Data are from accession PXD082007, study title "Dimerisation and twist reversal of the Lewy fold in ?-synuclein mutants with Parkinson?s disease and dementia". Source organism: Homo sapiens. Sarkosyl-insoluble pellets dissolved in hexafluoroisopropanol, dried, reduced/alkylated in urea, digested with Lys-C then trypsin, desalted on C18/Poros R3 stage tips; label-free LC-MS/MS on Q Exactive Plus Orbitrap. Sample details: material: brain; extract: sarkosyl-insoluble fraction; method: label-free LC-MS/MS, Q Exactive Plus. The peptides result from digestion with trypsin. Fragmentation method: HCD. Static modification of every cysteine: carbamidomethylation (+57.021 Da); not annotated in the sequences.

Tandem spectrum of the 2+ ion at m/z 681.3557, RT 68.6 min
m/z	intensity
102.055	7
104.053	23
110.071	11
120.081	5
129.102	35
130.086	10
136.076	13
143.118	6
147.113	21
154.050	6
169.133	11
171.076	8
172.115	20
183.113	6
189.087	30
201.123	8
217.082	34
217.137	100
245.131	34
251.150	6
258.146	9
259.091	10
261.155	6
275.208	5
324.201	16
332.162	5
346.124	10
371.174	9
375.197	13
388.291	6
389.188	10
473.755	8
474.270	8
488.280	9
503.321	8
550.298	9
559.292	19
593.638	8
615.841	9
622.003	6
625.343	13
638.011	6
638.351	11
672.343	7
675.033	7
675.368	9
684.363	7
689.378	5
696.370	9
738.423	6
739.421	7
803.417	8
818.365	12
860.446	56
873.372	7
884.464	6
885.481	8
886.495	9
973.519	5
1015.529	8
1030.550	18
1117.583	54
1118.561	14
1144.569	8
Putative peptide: MLSGIGNADDLKK (high, 99%)
Mods: none
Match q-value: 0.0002
Source protein: Choline dehydrogenase, mitochondrial (CHDH, Q8NE62)
Protein positions: 306-318
Observed mass: 1360.697 Da
Order taken from the database: A8-D9
Peak assignments:
104.053 immonium M
129.102 y1-H2O
130.086 y1-NH3
147.113 y1
183.113 int(LS-H2O)
201.123 int(LS)
217.137 a2
245.131 b2
258.146 int(LSG)
275.208 y2
332.162 b3
371.174 b4-H2O
388.291 y3
389.188 b4
503.321 y4
550.298 y11-H2O 2+
559.292 b6
615.841 y12 2+
672.343 precursor-H2O 2+
689.378 y6
803.417 y7
860.446 y8
973.519 y9
1030.550 y10
1117.583 y11